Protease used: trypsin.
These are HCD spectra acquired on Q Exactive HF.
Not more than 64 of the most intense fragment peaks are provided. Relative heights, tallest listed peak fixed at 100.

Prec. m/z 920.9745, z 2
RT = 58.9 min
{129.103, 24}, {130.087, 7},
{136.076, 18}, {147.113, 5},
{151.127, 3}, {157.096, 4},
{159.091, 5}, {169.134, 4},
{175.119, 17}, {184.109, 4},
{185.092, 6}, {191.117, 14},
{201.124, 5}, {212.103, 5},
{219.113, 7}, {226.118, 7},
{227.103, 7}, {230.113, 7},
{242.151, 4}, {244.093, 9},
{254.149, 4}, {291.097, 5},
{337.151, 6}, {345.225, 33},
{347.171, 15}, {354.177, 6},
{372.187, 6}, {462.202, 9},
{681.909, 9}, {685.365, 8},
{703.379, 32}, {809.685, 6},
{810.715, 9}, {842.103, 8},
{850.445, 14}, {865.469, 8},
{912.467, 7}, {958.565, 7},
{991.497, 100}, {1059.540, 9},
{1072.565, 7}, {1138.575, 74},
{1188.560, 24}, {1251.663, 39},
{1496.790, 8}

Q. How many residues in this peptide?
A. Length: 15 residues.

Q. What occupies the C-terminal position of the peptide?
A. R, that is, arginine.

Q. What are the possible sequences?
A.
1. AFQDKLFPFTWDAVR	firm, 99%

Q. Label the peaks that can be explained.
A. {"immonium W": 159.091, "y1": 175.119, "a2": 191.117, "b2": 219.113, "internal QD": 244.093, "y3": 345.225, "b3": 347.171, "internal QDK": 372.187, "b4": 462.202, "b6-H2O": 685.365, "b6": 703.379, "b7": 850.445, "prec-NH3++": 912.467, "y8": 991.497, "y9": 1138.575, "y10": 1251.663}

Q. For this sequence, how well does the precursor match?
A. The theoretical value, m/z 920.9727, yields a relative error of +2.0 ppm.